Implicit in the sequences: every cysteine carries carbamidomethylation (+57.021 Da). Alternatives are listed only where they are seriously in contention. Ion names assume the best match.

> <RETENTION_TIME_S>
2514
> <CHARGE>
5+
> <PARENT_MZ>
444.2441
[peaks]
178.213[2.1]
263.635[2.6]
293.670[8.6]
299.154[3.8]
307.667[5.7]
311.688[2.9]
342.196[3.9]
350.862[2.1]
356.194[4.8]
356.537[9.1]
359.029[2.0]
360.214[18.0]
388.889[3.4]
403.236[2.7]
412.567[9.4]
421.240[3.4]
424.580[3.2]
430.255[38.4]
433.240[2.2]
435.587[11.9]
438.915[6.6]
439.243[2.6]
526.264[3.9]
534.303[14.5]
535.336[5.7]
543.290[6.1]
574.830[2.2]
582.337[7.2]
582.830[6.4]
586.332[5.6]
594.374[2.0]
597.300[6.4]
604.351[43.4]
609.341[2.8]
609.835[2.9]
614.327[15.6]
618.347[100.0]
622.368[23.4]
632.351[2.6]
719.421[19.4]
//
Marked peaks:
543.29,b4
614.33,b5 +A
307.67,b5++
356.19,b6++ +P
534.30,b9++ +SLR
356.54,b9+++
582.83,b10++ +P
388.89,b10+++
618.35,b11++ +A
412.57,b11+++
526.26,b4-NH3
263.64,b4-NH3++
597.30,b5-NH3
299.15,b5-NH3++
609.34,b11-H2O++
609.84,b11-NH3++
586.33,a5
622.37,PSLRPA internal
Top candidate: KREEAPSLRPAPPPIS(-h2o)GGGYR
Reliability: very weak, 35%
Precursor neutral mass: 2216.184 Da

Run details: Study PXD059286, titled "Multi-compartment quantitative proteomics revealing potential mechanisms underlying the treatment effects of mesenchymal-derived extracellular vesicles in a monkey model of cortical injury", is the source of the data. Sampled organism(s): Macaca mulatta. Conditions of this sample: material: depleted plasma; health: cortical injury of primary motor cortex; time: 14 days after injury (before second infusion). Digestion was done with trypsin. MS instrument: Orbitrap Fusion Lumos | fragmentation: HCD.